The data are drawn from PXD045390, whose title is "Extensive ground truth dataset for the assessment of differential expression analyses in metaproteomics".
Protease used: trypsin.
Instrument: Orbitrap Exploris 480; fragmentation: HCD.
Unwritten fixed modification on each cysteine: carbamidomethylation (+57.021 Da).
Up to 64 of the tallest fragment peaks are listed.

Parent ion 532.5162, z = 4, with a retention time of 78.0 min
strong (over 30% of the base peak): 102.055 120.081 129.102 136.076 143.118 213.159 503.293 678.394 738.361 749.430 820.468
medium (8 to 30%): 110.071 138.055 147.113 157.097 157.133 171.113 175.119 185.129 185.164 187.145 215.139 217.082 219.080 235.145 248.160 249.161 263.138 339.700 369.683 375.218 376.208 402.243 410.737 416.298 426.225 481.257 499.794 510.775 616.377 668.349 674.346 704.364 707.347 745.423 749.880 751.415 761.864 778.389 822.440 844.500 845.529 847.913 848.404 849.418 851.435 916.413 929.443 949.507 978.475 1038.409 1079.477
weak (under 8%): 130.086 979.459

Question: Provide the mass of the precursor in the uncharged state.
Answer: (m/z − 1.00728) × 4 = 2126.036 Da.

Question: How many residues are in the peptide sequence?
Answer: Peptide length = 19 residues.

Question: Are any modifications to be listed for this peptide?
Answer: No, nothing to report.

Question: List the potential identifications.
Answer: VGIYTAHDSAYEAAFDLKR (0.99)

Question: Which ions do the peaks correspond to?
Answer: [(102.06, "E immonium"), (110.07, "H immonium"), (120.08, "F immonium"), (129.10, "a2+"), (136.08, "Y immonium"), (157.10, "b2+"), (175.12, "y1+"), (339.70, "y5++"), (375.22, "y6++"), (410.74, "y7++"), (416.30, "y3+"), (678.39, "y5+"), (749.43, "y6+"), (761.86, "y13++"), (820.47, "y7+"), (847.91, "y15++"), (929.44, "y16++"), (949.51, "y8+")]

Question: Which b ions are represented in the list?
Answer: b2.

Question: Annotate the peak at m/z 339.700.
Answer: m/z 339.700 is labelled y5++, which refers to the last 5 residues (FDLKR), charge 2+.

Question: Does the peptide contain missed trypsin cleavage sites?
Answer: 1 skipped, after K18.

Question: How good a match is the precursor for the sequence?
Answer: Calc. m/z 532.5181, error -3.6 ppm.